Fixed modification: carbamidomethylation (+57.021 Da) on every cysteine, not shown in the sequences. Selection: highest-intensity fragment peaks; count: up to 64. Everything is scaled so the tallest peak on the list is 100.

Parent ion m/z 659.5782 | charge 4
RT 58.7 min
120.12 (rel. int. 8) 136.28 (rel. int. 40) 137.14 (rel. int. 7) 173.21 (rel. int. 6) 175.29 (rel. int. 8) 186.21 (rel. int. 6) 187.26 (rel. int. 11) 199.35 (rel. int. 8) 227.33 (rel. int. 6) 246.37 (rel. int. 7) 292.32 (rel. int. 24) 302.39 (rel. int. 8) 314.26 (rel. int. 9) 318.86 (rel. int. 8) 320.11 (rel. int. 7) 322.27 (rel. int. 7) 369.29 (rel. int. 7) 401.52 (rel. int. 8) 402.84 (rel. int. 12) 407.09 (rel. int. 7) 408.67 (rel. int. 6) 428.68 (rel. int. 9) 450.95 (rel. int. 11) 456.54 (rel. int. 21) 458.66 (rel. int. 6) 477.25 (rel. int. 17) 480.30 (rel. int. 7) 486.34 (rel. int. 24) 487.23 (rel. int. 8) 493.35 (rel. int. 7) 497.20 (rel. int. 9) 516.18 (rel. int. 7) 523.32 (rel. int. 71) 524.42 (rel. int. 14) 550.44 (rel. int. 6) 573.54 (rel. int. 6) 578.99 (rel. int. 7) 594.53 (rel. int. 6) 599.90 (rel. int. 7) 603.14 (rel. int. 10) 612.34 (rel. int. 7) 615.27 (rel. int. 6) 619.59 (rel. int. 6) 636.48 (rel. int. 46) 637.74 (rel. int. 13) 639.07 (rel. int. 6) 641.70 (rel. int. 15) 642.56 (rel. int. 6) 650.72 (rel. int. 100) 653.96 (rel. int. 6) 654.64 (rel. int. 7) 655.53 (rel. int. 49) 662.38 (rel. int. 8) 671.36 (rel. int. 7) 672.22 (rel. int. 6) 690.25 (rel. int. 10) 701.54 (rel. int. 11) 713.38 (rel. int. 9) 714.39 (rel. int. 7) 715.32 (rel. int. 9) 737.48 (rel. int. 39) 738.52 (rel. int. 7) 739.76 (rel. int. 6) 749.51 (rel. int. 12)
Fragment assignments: y1 +R 175.29 | y2 +F 322.27 | y4 +SN 523.32 | y5 +I 636.48 | y5^2+ 318.86 | y6 +T 737.48 | y6^2+ 369.29 | b4 480.30 | b7 +GLV 749.51 | y7^2+ or b12-H2O^3+ 450.95 | precursor-H2O^4+ 655.53 | F immonium 120.12 | Y immonium 136.28 | y4 isotope 524.42 | y6 isotope 738.52
Leading candidate: VENHGLVEMDDKPTAVYTISNFR - good, 90%
PTMs: none | Formula: C115H179N31O38S | Error: +3.4 ppm | Share of listed intensity explained: 39% | Bond coverage: 7 of 22 | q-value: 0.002 | Residues whose order the peaks leave open: V1-H4, G5-V7, E8-Y17, S20-N21

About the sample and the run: Sample: Mus musculus. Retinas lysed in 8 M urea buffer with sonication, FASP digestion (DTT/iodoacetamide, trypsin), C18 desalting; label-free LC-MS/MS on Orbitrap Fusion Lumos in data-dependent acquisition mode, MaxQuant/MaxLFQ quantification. Sample conditions: material: retina; genotype: RhoP23H/WT heterozygous; health: retinitis pigmentosa model (autosomal dominant). Digestion of the proteins employed trypsin. These are HCD spectra acquired on Orbitrap Fusion Lumos. MS2 resolution: low (0.5 m/z tolerance).